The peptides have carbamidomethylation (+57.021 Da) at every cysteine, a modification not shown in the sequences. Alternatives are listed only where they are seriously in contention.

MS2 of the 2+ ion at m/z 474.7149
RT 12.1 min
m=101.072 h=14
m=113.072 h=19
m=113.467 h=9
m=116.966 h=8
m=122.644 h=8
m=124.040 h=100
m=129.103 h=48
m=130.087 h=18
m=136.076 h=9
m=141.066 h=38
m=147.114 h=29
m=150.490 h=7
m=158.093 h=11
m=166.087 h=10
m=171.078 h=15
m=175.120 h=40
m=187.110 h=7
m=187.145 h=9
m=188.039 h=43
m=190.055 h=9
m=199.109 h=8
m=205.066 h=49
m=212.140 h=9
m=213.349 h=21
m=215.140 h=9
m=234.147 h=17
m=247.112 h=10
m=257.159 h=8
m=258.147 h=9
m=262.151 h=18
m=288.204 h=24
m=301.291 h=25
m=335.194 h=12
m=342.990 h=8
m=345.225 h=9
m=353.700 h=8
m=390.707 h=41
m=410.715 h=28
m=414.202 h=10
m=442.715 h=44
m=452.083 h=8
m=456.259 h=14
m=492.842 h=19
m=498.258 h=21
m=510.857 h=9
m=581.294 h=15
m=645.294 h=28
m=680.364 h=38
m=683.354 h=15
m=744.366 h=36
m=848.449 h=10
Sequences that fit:
* GM[Oxidation]VM[Oxidation]YTSK, 0.99
Mods: oxidation on M2 and oxidation on M4
Calculated monoisotopic mass: 947.4092 Da
Share of listed intensity explained: 39%
Cleavages seen: 6 of 7
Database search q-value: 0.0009
Protein's organism: Homo sapiens
Residues the ladder does not order: G1-M2
Peak assignments:
129.103 y1-H2O
130.087 y1-NH3
136.076 imm. Y
141.066 b2-CH4SO
147.114 y1
205.066 b2
234.147 y2
335.194 y3
442.715 prec-CH4SO++
498.258 y4
581.294 y5-CH4SO
645.294 y5
680.364 y6-CH4SO
744.366 y6

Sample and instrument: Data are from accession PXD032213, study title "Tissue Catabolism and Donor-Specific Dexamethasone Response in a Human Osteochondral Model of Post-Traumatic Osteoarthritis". The sample was taken from Homo sapiens. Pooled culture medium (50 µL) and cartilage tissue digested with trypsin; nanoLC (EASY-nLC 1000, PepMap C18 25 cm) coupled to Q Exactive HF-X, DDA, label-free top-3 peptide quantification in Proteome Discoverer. Experimental condition: material: explant culture medium; clinical group: normal (Collins grade 0-1); treatment: mechanical injury + TNF-alpha/IL-6/sIL-6R; dose: 60% strain impact; 25 ng/mL TNF-alpha + 50 ng/mL IL-6 + 250 ng/mL sIL-6R; time: pooled medium days 3-21; medium: low-glucose phenol red-free DMEM. Proteins were subjected to digestion with trypsin. Tandem mass spectra were obtained on Q Exactive HF-X by means of HCD fragmentation.